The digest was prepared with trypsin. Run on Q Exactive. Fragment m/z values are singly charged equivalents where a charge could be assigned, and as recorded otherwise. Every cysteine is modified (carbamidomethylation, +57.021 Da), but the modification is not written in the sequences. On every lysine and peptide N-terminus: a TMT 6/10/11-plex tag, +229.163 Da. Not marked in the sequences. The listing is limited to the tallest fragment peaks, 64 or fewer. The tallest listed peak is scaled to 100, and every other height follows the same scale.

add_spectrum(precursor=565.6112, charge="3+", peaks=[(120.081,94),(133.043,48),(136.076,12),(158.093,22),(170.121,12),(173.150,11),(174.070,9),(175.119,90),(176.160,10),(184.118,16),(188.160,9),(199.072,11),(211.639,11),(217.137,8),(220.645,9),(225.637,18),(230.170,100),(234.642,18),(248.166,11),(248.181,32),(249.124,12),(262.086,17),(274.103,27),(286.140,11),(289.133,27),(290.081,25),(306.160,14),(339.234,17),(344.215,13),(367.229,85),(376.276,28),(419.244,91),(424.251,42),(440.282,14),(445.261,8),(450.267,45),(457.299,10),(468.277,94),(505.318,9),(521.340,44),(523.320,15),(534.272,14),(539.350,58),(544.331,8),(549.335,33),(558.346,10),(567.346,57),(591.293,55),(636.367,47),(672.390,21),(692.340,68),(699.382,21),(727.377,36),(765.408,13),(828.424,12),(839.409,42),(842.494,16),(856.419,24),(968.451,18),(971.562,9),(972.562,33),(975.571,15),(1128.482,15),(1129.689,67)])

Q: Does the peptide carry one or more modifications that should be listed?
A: No reportable modification.

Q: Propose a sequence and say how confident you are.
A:
- HTVCEFTGDIMR (confidence 0.99)

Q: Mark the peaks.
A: 120.08 is immonium F, 133.04 is immonium C(cam), 158.09 is y1-NH3, 175.12 is y1, 184.12 is b1²⁺, 225.64 is b2-H2O²⁺, 230.17 is cleaved tag, 234.64 is b2²⁺, 249.12 is internal FT, 262.09 is internal CE-CO, 274.10 is internal TGD, 286.14 is internal GDI, 289.13 is y2-NH3, 290.08 is internal CE, 306.16 is y2, 339.23 is a1, 367.23 is b1, 419.24 is y3, 440.28 is a2, 450.27 is b2-H2O, 468.28 is b2, 534.27 is y4, 539.35 is a3, 549.34 is b3-H2O, 567.35 is b3, 591.29 is y5, 692.34 is y6, 699.38 is a4, 727.38 is b4, 828.42 is a5, 839.41 is y7, 856.42 is b5, 968.45 is y8, 1128.48 is y9